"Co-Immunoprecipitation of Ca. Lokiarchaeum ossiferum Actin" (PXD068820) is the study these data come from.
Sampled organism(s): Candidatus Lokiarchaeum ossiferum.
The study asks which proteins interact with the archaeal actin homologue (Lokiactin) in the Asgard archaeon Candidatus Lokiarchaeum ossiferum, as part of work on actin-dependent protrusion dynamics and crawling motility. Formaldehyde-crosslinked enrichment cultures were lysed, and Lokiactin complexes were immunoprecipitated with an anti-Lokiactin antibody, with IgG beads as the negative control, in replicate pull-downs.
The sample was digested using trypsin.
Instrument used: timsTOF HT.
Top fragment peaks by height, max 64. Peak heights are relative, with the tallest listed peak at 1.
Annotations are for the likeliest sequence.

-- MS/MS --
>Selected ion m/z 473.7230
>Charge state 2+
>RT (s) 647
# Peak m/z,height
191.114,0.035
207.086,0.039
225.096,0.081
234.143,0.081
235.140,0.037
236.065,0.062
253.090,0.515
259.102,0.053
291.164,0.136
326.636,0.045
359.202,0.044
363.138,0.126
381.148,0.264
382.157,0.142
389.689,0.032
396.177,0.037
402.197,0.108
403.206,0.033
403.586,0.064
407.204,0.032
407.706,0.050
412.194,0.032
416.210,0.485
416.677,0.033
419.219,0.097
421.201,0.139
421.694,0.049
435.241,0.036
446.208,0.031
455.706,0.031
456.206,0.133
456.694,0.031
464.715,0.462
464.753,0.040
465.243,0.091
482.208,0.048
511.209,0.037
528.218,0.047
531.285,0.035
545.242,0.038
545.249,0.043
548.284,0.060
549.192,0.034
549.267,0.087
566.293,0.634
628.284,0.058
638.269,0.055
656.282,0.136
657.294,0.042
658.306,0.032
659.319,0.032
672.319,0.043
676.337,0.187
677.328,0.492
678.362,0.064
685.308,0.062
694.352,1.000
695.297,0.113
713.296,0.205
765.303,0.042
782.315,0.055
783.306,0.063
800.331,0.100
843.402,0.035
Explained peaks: 234.143: y2, 291.164: y3, 419.219: y4, 566.293: y5, 694.352: y6, 416.210: y7++, 253.090: b2, 381.148: b3, 528.218: b4, 656.282: b5, 713.296: b6, 800.331: b7, 402.197: y4-NH3, 548.284: y5-H2O, 549.267: y5-NH3, 676.337: y6-H2O, 677.328: y6-NH3, 407.204: y7-H2O++, 363.138: b3-H2O, 638.269: b5-H2O, 695.297: b6-H2O, 782.315: b7-H2O, 783.306: b7-NH3, 225.096: a2, 628.284: a5, 464.715: precursor-H2O++
Top candidate: DHQFQGSK (99%)
Molecular formula: C40H59N13O14; Monoisotopic mass: 945.4304 Da; Mass error: +1.1 ppm; Neutral mass: 945.431 Da; Residues whose order the peaks leave open: none